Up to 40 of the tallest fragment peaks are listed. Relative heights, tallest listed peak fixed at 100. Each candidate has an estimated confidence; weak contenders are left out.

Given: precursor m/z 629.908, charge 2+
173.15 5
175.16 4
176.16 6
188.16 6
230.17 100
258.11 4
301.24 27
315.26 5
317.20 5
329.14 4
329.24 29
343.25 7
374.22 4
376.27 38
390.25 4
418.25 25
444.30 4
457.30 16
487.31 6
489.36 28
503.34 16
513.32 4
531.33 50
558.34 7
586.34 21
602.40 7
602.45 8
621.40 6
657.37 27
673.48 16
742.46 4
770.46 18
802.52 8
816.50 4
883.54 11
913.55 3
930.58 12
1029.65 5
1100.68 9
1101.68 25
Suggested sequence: [TMT6plex]-VQEAILK[TMT6plex]
Confidence: 0.99
Modified residues: a TMT 6/10/11-plex tag on the N-terminus and a TMT 6/10/11-plex tag on K7
Chemical formula: C52[13C]8H105N11[15N]2O15
Calculated monoisotopic mass: 1257.8062 Da
Observed mass: 1257.801 Da
Order taken from the database: none
Matched peaks:
173.15 5 unknown
175.16 4 unknown
176.16 6 unknown
188.16 6 unknown
230.17 100 intact tag
258.11 4 internal QE
301.24 27 a1
315.26 5 unknown
317.20 5 unknown
329.14 4 internal QEA
329.24 29 b1
343.25 7 unknown
374.22 4 unknown
376.27 38 y1
390.25 4 unknown
418.25 25 unknown
444.30 4 unknown
457.30 16 b2
487.31 6 unknown
489.36 28 y2
503.34 16 unknown
513.32 4 unknown
531.33 50 unknown
558.34 7 a3
586.34 21 b3
602.40 7 unknown
602.45 8 y3
621.40 6 precursor-17^2
657.37 27 b4
673.48 16 y4
742.46 4 a5
770.46 18 b5
802.52 8 y5
816.50 4 unknown
883.54 11 b6
913.55 3 y6-17
930.58 12 y6
1029.65 5 unknown
1100.68 9 unknown
1101.68 25 unknown

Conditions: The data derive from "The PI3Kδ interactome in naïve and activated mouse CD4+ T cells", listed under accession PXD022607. The sample under study is from Mus musculus. Experimental condition: material: CD4+ T cell blasts; extract: streptavidin affinity purification; mixed: p110δ-AviTag vs control pull-down, unstimulated vs TCR-stimulated. The protein sample was treated with trypsin for digestion. Tandem mass spectra were obtained on Q Exactive Plus by means of HCD fragmentation.